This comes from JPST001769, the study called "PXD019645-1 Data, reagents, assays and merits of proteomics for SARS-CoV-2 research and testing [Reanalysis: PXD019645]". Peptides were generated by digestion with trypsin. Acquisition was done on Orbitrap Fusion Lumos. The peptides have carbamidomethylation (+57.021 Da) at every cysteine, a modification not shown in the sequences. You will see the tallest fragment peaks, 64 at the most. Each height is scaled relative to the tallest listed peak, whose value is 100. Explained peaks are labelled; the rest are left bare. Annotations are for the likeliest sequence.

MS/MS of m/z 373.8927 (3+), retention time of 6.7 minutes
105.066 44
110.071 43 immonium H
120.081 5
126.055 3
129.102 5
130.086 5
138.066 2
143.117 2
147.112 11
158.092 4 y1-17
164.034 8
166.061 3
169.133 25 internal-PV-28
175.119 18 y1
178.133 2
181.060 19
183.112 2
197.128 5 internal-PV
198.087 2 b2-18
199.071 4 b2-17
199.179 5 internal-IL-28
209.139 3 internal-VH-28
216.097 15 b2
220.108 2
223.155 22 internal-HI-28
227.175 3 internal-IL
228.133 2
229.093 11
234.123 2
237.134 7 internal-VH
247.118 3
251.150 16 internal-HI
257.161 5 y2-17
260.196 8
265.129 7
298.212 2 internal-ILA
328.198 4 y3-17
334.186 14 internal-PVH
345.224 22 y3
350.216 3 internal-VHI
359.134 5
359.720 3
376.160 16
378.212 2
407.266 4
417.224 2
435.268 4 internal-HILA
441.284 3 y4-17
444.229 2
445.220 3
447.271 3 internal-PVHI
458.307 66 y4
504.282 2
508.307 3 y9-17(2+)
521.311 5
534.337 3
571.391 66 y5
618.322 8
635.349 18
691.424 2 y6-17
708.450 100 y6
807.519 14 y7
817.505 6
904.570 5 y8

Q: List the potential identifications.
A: SQPVHILAVR
Certainty: almost certain

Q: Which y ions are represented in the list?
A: y1, y3, y4, y5, y6, y7 and y8.

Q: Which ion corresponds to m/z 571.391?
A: What appears at m/z 571.391 is y5, namely the last 5 residues (ILAVR), charge 1+.